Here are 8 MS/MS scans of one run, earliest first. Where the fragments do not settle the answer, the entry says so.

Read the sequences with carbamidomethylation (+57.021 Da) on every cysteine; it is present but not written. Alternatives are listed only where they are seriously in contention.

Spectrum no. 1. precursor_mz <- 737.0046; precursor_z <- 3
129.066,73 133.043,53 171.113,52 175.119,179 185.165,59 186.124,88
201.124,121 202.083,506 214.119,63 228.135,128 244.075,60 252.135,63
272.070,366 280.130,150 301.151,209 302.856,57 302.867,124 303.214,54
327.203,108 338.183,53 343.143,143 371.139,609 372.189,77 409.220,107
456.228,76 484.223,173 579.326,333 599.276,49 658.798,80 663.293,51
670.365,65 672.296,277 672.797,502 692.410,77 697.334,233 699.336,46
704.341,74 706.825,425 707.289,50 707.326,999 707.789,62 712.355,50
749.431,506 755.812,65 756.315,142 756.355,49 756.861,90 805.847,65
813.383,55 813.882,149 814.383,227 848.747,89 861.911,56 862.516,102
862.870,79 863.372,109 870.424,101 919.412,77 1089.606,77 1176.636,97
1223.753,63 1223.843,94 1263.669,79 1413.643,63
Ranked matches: {"SNVASSAACSSAS[Phospho]SLGLGLAYR": "toss-up", "SNVASSAACSSASS[Phospho]LGLGLAYR": "long shot", "SNVASSAACSS[Phospho]ASSLGLGLAYR": "long shot"}
The peaks do not settle the modification site.
Taxon: Homo sapiens
Observed mass: 2207.992 Da
Peak identities under the best match: imm. C(cam) at 133.043 | y1 at 175.119 | b2 at 202.083 | internal GLG at 228.135 | b3 at 301.151 | y2 at 338.183 | b4 at 372.189 | y3 at 409.220 | y5 at 579.326 | b7-H2O at 599.276 | y6 at 692.410 | prec-H3PO4³⁺ at 704.341 | y14-H3PO4²⁺ at 712.355 | y7 at 749.431 | y8 at 862.516 | y18-H3PO4²⁺ at 870.424 | y18²⁺ at 919.412 | y11-H3PO4 at 1089.606 | y12-H3PO4 at 1176.636 | y13-H3PO4 at 1263.669

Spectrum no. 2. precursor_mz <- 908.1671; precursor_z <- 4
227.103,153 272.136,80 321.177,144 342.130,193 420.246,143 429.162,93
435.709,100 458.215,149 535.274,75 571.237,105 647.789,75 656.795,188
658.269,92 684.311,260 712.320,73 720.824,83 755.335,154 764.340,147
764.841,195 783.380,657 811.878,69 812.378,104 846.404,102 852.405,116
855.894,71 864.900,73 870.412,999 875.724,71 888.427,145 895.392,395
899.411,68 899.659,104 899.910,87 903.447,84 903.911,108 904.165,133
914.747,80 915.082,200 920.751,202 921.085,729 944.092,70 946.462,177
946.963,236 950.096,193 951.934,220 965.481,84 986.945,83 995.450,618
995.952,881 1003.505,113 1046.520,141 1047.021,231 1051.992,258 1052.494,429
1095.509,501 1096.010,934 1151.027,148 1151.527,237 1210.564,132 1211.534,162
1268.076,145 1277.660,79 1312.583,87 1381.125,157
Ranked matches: {"DRWPEVSPEDTQSLSLSEES[Phospho]PSKETSLDVSSK": "very likely", "DRWPEVSPEDTQSLSLS[Phospho]EESPSKETSLDVSSK": "long shot"}
The peaks do not settle the modification site.
Calculated monoisotopic mass: 3628.6305 Da
Intensity explained: 81%
Taxon: Homo sapiens
Observed mass: 3628.639 Da
Residues the ladder does not order: D1-R2, P4-E5, P8-D10, S17-S20, P21-K23, E24-L27, S30-K32
Peak identities under the best match: internal PE at 227.103 | b2 at 272.136 | y3 at 321.177 | internal PED at 342.130 | y4 at 420.246 | internal SPED at 429.162 | b7²⁺ at 435.709 | b3 at 458.215 | y5 at 535.274 | internal PEDTQ at 571.237 | b11-H2O²⁺ at 647.789 | b11²⁺ at 656.795 | internal PEDTQS at 658.269 | b5 at 684.311 | b12²⁺ at 720.824 | b13-H2O²⁺ at 755.335 | b13²⁺ at 764.340 | b13²⁺ 13C at 764.841 | b6 at 783.380 | b14-H2O²⁺ at 811.878 | b14-H2O²⁺ 13C at 812.378 | y16-H3PO4²⁺ at 846.404 | b7-H2O at 852.405 | b7 at 870.412 | y16²⁺ at 895.392 | prec-NH3⁴⁺ at 903.911 | prec-NH3⁴⁺ 13C at 904.165 | y25³⁺ at 920.751 | y18-H3PO4²⁺ at 946.462 | y18-H3PO4²⁺ 13C at 946.963 | y17²⁺ at 951.934 | y9 at 965.481 | y18-NH3²⁺ at 986.945 | y18²⁺ at 995.450 | y18²⁺ 13C at 995.952 | y20-H3PO4²⁺ at 1046.520 | y20-H3PO4²⁺ 13C at 1047.021 | y19²⁺ at 1051.992 | y19²⁺ 13C at 1052.494 | y20²⁺ at 1095.509 | y20²⁺ 13C at 1096.010 | y21-NH3²⁺ at 1151.027 | y21-NH3²⁺ 13C at 1151.527 | b10 at 1211.534 | y12 at 1277.660 | b11 at 1312.583

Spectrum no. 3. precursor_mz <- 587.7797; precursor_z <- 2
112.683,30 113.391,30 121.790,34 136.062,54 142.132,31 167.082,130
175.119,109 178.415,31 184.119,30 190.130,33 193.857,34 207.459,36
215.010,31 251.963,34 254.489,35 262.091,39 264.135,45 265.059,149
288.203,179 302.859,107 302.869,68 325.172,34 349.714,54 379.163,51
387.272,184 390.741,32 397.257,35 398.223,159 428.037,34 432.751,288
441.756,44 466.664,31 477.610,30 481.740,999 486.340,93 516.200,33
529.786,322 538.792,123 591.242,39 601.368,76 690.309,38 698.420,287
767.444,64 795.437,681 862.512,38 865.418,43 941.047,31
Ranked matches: {"[Gln->pyro-Glu]-QTPS[Phospho]PDVVLR": "near certain"}
Calculated monoisotopic mass: 1173.5431 Da
Intensity explained: 54%
Taxon: Homo sapiens
Observed mass: 1173.545 Da
Residues the ladder does not order: Q1-T2
Peak identities: y1 at 175.119 | internal PS[Phospho] at 265.059 | y2 at 288.203 | y6²⁺ at 349.714 | b4-H3PO4 at 379.163 | y3 at 387.272 | y8-H3PO4²⁺ at 432.751 | y8²⁺ at 481.740 | y4 at 486.340 | prec-H3PO4²⁺ at 538.792 | b6-H3PO4 at 591.242 | y5 at 601.368 | b7-H3PO4 at 690.309 | y6 at 698.420 | y7-H3PO4 at 767.444 | y7 at 865.418

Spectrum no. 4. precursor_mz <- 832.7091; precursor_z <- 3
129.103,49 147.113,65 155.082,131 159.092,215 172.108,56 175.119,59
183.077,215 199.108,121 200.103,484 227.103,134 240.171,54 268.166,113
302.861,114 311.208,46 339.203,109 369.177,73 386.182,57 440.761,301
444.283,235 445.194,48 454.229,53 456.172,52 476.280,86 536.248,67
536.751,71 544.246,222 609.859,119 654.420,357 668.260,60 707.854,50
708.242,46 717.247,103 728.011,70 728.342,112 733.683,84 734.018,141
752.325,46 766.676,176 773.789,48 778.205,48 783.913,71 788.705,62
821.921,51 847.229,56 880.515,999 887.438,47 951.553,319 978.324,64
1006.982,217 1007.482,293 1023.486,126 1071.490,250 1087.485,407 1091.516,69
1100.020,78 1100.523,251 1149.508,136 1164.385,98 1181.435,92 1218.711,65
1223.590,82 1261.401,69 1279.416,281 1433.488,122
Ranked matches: {"AQWGS[Phospho]NMQVTLIPTHDSEVM[Oxidation]R": "likely", "AQWGSNMQVT[Phospho]LIPTHDSEVM[Oxidation]R": "long shot"}
The peaks do not settle the modification site.
Taxon: Homo sapiens
Observed mass: 2495.105 Da
Peak identities under the best match: imm. W at 159.092 | a2 at 172.108 | y1 at 175.119 | b2-NH3 at 183.077 | b2 at 200.103 | b3 at 386.182 | y7²⁺ at 445.194 | y9²⁺ at 544.246 | y12²⁺ at 707.854 | y6 at 752.325 | y18-H3PO4²⁺ at 1006.982 | y18-H3PO4²⁺ 13C at 1007.482 | y9-CH4SO at 1023.486 | y9 at 1087.485 | y19-H3PO4²⁺ at 1100.020

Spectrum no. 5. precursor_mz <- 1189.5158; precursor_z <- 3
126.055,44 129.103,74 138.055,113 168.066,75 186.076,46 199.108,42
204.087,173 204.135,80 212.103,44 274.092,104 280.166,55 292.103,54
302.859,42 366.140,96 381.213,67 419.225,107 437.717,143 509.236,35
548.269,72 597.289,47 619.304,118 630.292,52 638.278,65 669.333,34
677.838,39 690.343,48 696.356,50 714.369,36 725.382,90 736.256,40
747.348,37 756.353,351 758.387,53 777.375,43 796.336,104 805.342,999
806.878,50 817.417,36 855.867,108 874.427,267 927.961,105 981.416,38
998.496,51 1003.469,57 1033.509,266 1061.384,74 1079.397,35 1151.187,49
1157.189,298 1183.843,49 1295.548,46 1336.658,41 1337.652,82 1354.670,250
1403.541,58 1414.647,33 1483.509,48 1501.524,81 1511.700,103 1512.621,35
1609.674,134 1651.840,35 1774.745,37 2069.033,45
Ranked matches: {"GDEDTKDDS[Phospho]EETVPNPFSQLTDQELEEYKK": "long shot", "GDEDT[Phospho]KDDSEETVPNPFSQLTDQELEEYKK": "long shot", "GDEDTKDDSEET[Phospho]VPNPFSQLTDQELEEYKK": "long shot"}
The peaks do not settle the modification site.
Observed mass: 3565.526 Da
Peak identities under the best match: y1-H2O at 129.103 | y5 at 696.356 | y15²⁺ at 927.961 | y17²⁺ at 1033.509 | prec-NH3³⁺ at 1183.843 | b13-H3PO4 at 1403.541 | b13-H2O at 1483.509 | b13 at 1501.524

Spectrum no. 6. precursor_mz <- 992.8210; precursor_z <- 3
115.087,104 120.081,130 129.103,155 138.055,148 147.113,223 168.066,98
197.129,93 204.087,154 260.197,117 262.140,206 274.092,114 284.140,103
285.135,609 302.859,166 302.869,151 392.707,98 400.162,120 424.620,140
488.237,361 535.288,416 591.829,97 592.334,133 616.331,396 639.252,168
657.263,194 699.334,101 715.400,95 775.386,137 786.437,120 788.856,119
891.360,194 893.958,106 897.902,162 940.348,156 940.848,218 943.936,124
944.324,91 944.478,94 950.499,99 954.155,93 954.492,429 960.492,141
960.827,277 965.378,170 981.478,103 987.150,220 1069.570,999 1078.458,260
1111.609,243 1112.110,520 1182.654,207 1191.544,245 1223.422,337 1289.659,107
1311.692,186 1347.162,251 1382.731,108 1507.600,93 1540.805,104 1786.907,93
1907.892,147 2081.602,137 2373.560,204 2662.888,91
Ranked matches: {"FHDTSS[Phospho]PLLISGTSAAELPWAVKPEDK": "likely", "FHDTS[Phospho]SPLLISGTSAAELPWAVKPEDK": "long shot", "FHDT[Phospho]SSPLLISGTSAAELPWAVKPEDK": "long shot"}
The peaks do not settle the modification site.
Taxon: Homo sapiens
Observed mass: 2975.441 Da
Peak identities under the best match: imm. F at 120.081 | y1-H2O at 129.103 | y1 at 147.113 | y2 at 262.140 | internal PW at 284.140 | b2 at 285.135 | b3 at 400.162 | y4 at 488.237 | y9²⁺ at 535.288 | y10²⁺ at 591.829 | y10²⁺ 13C at 592.334 | y5 at 616.331 | b6-H3PO4 at 657.263 | y6 at 715.400 | y7 at 786.437 | b15-H2O²⁺ at 788.856 | b17²⁺ at 897.902 | b8 at 965.378 | prec-NH3³⁺ at 987.150 | y9 at 1069.570 | b9 at 1078.458 | y21²⁺ at 1111.609 | y21²⁺ 13C at 1112.110 | y10 at 1182.654 | b10 at 1191.544 | y11 at 1311.692 | y12 at 1382.731 | y14 at 1540.805 | b18 at 1907.892

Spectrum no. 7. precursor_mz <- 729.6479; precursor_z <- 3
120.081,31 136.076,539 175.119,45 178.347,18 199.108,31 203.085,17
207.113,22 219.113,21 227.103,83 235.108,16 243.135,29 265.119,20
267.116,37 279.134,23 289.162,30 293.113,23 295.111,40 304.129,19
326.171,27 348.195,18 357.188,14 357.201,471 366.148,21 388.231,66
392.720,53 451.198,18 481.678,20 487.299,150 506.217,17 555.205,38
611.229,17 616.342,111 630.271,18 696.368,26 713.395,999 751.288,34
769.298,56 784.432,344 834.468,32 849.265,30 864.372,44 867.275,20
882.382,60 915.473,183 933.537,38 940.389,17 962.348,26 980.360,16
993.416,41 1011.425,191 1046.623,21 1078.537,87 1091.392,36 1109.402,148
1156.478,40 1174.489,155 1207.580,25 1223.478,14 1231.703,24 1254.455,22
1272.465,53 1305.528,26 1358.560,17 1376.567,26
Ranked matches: {"AYS[Phospho]FCGTIEYMAPEVVNR": "near certain"}
Calculated monoisotopic mass: 2185.9214 Da
Intensity explained: 90%
Taxon: Homo sapiens
Observed mass: 2185.922 Da
Residues the ladder does not order: A1-Y2, S3-T7
Peak identities: imm. F at 120.081 | imm. Y at 136.076 | y1 at 175.119 | internal PE-CO at 199.108 | internal MA at 203.085 | a2 at 207.113 | internal PE at 227.103 | b2 at 235.108 | internal IE at 243.135 | internal EY-CO at 265.119 | internal YM-CO at 267.116 | y2 at 289.162 | internal EY at 293.113 | internal YM at 295.111 | b3-H3PO4 at 304.129 | internal PEV at 326.171 | y6-H2O²⁺ at 348.195 | y6²⁺ at 357.201 | internal YMA at 366.148 | y3 at 388.231 | y7²⁺ at 392.720 | b4-H3PO4 at 451.198 | y4 at 487.299 | b5-H3PO4 at 611.229 | y5 at 616.342 | y6-NH3 at 696.368 | y6 at 713.395 | b7-H3PO4 at 769.298 | y7 at 784.432 | b7-H2O at 849.265 | b7 at 867.275 | b8-H3PO4 at 882.382 | y8 at 915.473 | b8-H2O at 962.348 | b8 at 980.360 | b9-H3PO4 at 1011.425 | y9 at 1078.537 | b9-H2O at 1091.392 | b9 at 1109.402 | b10-H3PO4 at 1174.489 | y10 at 1207.580 | b10-H2O at 1254.455 | b10 at 1272.465 | b11-H3PO4 at 1305.528 | b12-H3PO4 at 1376.567

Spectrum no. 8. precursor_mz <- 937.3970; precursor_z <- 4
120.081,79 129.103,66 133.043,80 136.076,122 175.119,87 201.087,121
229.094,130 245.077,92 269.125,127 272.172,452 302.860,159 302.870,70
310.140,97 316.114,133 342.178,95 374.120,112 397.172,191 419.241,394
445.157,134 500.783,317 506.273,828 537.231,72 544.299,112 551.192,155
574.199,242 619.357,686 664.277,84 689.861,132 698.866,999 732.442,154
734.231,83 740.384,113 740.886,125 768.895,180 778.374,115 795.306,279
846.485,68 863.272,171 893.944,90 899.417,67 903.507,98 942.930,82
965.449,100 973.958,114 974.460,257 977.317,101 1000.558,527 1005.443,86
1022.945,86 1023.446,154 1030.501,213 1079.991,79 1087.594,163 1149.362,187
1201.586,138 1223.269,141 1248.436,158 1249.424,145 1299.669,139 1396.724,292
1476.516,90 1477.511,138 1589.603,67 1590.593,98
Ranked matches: {"AEDEECENDGVGGNLLCSYGT[Phospho]PPDSPGNLLSFPR": "near certain"}
Calculated monoisotopic mass: 3745.5550 Da
Intensity explained: 85%
Taxon: Homo sapiens
Observed mass: 3745.559 Da
Residues the ladder does not order: A1-E2, D9-G10, G12-N14, Y19-T21, P23-D24
Peak identities: imm. F at 120.081 | imm. C(cam) at 133.043 | imm. Y at 136.076 | y1 at 175.119 | b2 at 201.087 | internal GGN at 229.094 | internal ED at 245.077 | internal PGN at 269.125 | y2 at 272.172 | internal PPD at 310.140 | b3 at 316.114 | internal GGNL at 342.178 | internal EDE at 374.120 | internal PPDS at 397.172 | y3 at 419.241 | b4 at 445.157 | y9²⁺ at 500.783 | y4 at 506.273 | y10²⁺ at 544.299 | b5 at 574.199 | y5 at 619.357 | y13-H2O²⁺ at 689.861 | y13²⁺ at 698.866 | y6 at 732.442 | b6 at 734.231 | y14-H3PO4²⁺ at 740.384 | y14-H3PO4²⁺ 13C at 740.886 | y15-H3PO4²⁺ at 768.895 | y7 at 846.485 | b7 at 863.272 | y17-H3PO4²⁺ at 893.944 | y16²⁺ at 899.417 | y8 at 903.507 | y17²⁺ at 942.930 | y18-H3PO4²⁺ at 973.958 | y18-H3PO4²⁺ 13C at 974.460 | b8 at 977.317 | y9 at 1000.558 | y18²⁺ at 1022.945 | y18²⁺ 13C at 1023.446 | y19-H3PO4²⁺ at 1030.501 | y10 at 1087.594 | b10 at 1149.362 | b11 at 1248.436 | y12 at 1299.669 | y13 at 1396.724 | b14 at 1476.516 | b14 13C at 1477.511 | b15 at 1589.603 | b15 13C at 1590.593

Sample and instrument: Biological source: Homo sapiens. Digestion was done with trypsin. Acquisition: HCD on Q Exactive HF.